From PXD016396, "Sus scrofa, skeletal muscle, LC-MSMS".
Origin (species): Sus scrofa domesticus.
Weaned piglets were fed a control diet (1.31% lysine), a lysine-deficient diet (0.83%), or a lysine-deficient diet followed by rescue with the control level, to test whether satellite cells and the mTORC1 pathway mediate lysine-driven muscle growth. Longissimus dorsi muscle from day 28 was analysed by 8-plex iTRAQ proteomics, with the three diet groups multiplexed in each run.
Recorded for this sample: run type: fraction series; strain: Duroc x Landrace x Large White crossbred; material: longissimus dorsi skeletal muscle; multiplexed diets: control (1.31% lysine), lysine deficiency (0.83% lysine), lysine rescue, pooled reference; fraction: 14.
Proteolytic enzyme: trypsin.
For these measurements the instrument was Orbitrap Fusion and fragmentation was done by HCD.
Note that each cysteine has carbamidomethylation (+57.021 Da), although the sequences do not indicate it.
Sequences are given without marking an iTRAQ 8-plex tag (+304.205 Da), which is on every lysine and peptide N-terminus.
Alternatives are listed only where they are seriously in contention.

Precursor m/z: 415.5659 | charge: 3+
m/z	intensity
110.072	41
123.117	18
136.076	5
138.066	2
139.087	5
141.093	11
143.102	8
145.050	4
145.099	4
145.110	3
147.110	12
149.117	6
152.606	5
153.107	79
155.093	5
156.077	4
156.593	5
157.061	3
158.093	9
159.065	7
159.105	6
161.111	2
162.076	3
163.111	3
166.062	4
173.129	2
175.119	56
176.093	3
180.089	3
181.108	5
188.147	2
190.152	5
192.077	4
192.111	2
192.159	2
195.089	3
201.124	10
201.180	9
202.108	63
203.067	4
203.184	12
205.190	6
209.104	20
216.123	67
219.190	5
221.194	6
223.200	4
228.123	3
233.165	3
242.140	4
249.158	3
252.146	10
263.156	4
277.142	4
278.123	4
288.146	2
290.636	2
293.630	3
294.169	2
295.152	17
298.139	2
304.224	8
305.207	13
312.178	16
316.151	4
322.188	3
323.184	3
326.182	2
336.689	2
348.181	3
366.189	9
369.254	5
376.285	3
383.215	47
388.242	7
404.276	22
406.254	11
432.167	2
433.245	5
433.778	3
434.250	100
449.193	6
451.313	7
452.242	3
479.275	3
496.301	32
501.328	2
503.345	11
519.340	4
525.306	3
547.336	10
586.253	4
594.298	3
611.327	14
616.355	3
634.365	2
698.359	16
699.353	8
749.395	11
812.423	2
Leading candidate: ELSDIAHR, high
Modifications: only the fixed ones; Molecular formula: C46[13C]7H89N16[15N]O17
What each peak is: 175.12 is y1 | 312.18 is y2 | 156.59 is y2^2+ | 383.22 is y3 | 192.11 is y3^2+ | 496.30 is y4 | 611.33 is y5 | 698.36 is y6 | 547.34 is b2 | 749.40 is b4 | 158.09 is y1-NH3 | 294.17 is y2-H2O | 295.15 is y2-NH3 | 366.19 is y3-NH3 | 479.28 is y4-NH3 | 594.30 is y5-NH3 | 519.34 is a2 | 298.14 is int LSD-H2O | 316.15 is int LSD | 322.19 is int IAH | 110.07 is H immonium